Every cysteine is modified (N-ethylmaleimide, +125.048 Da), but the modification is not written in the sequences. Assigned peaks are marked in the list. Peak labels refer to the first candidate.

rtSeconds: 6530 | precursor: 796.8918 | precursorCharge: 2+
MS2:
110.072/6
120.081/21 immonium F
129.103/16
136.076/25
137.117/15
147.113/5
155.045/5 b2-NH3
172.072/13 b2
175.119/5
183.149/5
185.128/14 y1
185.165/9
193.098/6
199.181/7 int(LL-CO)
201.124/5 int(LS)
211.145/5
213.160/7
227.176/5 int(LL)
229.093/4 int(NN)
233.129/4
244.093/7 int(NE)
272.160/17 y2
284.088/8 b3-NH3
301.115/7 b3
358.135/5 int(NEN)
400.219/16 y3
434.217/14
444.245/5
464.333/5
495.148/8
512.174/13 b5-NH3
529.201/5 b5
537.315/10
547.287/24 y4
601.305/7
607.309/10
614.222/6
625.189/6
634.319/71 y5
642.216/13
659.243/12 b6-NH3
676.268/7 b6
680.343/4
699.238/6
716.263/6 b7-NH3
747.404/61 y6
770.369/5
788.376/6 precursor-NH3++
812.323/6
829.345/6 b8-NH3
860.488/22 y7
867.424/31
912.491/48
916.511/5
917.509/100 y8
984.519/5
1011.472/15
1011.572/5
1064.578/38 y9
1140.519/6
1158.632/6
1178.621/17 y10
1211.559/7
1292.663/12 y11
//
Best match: GNENNFGLLSFQSR(+10), probability 99%
PTMs: a heavy SILAC label on R14
Elemental formula: C62[13C]6H103N17[15N]4O23
Theoretical neutral mass: 1591.7618 Da
Mass error: +4.5 ppm
Backbone bonds with an ion: 12 of 13

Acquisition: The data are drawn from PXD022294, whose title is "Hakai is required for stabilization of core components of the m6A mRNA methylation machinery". Sample origin: Drosophila melanogaster. Protease used: trypsin. Fragmentation was carried out by HCD, with Q Exactive Plus as the instrument.